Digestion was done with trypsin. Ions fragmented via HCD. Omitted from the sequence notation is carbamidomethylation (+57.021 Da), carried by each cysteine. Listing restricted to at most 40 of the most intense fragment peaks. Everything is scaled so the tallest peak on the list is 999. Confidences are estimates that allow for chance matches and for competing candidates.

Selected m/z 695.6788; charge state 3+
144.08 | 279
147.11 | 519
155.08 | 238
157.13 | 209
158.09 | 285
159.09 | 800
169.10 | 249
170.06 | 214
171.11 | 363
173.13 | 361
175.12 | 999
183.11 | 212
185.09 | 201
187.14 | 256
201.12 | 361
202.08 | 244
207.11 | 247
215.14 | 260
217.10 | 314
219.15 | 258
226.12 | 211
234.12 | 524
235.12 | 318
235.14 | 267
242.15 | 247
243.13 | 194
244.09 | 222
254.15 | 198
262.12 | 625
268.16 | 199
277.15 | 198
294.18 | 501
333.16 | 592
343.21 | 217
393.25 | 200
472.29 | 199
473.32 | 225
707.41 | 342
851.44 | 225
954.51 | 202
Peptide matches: {"NFAVAEQAGNEGLEYVVFK": "85%"}
Monoisotopic mass: 2084.0215 Da | Precursor error: -3.3 ppm | Backbone bonds with an ion: 5 of 18 | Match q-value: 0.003 | Measured neutral mass: 2084.015 Da | Cleavage: one end was not made by the enzyme | Residues whose order the peaks leave open: N1-F2, V4-V16
What each peak is:
y1	147.11
y2	294.18
y3	393.25
b2	262.12
b3	333.16
y2-NH3	277.15
a2	234.12
int. AVA	242.15